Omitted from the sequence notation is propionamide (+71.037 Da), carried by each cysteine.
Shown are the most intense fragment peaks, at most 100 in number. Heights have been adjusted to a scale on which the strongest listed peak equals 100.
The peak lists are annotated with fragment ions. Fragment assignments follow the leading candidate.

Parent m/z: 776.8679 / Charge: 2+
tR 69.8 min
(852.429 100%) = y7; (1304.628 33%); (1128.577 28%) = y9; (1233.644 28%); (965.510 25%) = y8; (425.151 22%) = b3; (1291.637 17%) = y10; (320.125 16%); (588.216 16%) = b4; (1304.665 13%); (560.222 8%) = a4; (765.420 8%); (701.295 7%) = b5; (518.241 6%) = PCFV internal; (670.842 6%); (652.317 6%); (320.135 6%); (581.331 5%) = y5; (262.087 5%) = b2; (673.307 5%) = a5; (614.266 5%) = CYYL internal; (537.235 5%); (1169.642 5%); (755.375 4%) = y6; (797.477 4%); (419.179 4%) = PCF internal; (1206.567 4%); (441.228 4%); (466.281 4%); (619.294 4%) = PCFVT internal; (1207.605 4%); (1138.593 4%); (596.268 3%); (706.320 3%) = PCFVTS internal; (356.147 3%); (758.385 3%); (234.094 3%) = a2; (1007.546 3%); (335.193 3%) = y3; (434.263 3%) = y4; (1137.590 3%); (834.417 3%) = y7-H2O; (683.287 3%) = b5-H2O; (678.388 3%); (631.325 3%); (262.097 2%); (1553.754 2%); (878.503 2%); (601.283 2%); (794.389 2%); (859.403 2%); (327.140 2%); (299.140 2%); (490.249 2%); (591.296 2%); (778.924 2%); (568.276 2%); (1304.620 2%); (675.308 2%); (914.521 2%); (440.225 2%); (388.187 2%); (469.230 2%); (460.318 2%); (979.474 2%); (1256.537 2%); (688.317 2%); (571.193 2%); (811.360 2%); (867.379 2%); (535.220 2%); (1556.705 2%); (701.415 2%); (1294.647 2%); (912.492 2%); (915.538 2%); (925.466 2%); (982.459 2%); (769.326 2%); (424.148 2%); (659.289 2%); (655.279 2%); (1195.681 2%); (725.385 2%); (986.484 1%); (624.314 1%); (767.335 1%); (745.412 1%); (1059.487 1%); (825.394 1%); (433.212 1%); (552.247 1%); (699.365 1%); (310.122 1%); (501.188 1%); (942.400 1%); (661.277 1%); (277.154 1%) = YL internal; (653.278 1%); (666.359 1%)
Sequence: SCYYLPCFVTSK
Est. probability: 0.99
Formula: C71H105N15O20S2; Cleavages seen: 8 of 11; From protein: Metalloproteinase inhibitor 3 (TIMP3, P35625); Location: 149-160; Measured neutral mass: 1551.721 Da
Probably co-isolated: TFAPEEISAM[Oxidation]VLTK (2+, m/z 776.91): y6 678.388, y7 765.420, y8 878.503, y9 1007.546, y11 1233.644

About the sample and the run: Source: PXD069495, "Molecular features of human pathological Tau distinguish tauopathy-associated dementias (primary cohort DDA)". Biological source: Homo sapiens. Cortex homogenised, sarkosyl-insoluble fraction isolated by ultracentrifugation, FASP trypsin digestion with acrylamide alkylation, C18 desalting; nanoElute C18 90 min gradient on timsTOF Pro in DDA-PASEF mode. Sample conditions: material: cerebral cortex; clinical group: Alzheimer disease; extract: sarkosyl-insoluble fraction. Digested with trypsin. Tandem mass spectra were obtained on timsTOF Pro.